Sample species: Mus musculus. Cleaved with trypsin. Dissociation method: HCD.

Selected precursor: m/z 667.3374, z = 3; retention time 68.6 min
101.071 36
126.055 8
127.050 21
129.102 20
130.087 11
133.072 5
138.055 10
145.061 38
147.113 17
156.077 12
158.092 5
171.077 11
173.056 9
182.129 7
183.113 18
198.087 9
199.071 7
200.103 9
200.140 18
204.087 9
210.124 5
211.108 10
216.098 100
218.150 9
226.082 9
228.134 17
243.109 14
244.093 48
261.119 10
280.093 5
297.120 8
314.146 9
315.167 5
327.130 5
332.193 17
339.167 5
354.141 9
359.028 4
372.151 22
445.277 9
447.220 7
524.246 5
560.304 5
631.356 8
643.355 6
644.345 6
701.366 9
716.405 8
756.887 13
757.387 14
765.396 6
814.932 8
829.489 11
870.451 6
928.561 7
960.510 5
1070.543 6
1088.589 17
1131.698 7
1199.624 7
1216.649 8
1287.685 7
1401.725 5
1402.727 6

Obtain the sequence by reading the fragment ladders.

Since the precursor at m/z 667.3374 has charge 3+, its neutral mass is 1998.990 Da.

y ions: C-terminus first, starting mass water plus a proton (19.018):
y1 147.113: +128.095 = K
y2 218.150: +71.037 = A
y3 332.193: +114.043 = N
y4 447.220: +115.027 = D
y5 560.304: +113.084 = L/I
y6 716.405: +156.101 = R
y7 829.489: +113.084 = L/I
y8 928.561: +99.072 = V
y9 1088.589: +160.028 = C(+57.02)
y10 1216.649: +128.060 = Q
y11 1287.685: +71.036 = A
y12 1401.725: +114.040 = N
MH+ minus the last y ion: 598.27 = a gap that this step does not resolve

Reading the b ions from the N-terminus, with a proton (1.007) as the start:
b1 173.056: +172.049 = D with the terminal +57.02
b2 244.093: +71.037 = A
b3 372.151: +128.058 = Q

b 372.151 plus y 1401.725 differs from the neutral mass plus two protons by 227.13 = a gap (could be A + R, or L/I + N, or Q + V, in either order)

What the steps support is (+57.02)-DAQ[gap 227.13]NAQC(+57.02)VLRLDNAK; they leave the rest open. Leu and Ile weigh the same, so both are written L.

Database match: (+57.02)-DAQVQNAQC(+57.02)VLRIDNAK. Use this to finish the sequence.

227.13: VQ, 227.127 by calculation
The peptide's calculated mass is 1998.991 Da.

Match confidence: 85%
Close rivals: D(+57.02)AQVQNAQC(+57.02)VLRIDNAK | 5%
Peak labels (top candidate):
Imm-Q 101.071
y1-H2O 129.102
y1-NH3 130.087
a1 145.061
y1 147.113
b1 173.056
int AQ 200.103
y2-H2O 200.140
a2 216.098
y2 218.150
b2-H2O 226.082
int QV 228.134
int QN 243.109
b2 244.093
int QNA 314.146
y3-NH3 315.167
y3 332.193
b3-H2O 354.141
b3 372.151
y4 447.220
y5 560.304
y11++ 644.345
y12++ 701.366
y6 716.405
y13-NH3++ 756.887
y13-NH3++ iso1 757.387
y13++ 765.396
y14++ 814.932
y7 829.489
y15-NH3++ 870.451
y8 928.561
y9 1088.589
y10-NH3 1199.624
y10 1216.649
y11 1287.685
y12 1401.725
y12 iso1 1402.727